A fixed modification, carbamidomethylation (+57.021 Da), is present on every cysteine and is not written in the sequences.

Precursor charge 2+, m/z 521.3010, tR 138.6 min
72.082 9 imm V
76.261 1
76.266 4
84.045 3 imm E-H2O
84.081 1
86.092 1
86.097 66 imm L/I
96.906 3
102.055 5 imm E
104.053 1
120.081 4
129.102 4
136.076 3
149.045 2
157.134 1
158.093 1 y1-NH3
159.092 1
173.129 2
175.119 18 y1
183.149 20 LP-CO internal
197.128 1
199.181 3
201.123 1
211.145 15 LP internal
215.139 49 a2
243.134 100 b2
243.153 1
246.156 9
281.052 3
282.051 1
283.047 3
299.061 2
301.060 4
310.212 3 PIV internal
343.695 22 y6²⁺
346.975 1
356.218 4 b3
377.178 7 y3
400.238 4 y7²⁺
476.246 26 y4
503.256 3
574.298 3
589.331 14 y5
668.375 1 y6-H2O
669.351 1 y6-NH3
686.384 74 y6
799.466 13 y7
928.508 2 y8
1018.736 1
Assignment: LELPIVSDR, probability 99%
Theoretical neutral mass: 1040.5866 Da
Intensity explained: 87%
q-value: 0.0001

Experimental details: Sample conditions: organism: cyanobacterial consortium (Candidatus Phormidium alkaliphilum with heterotrophic bacteria); material: cell pellet; treatment: 13C-bicarbonate (2% 13C); setting: stirred photobioreactor, 16:8 h light:dark. Cleavage enzyme: trypsin. Recorded with HCD fragmentation (instrument: Q Exactive).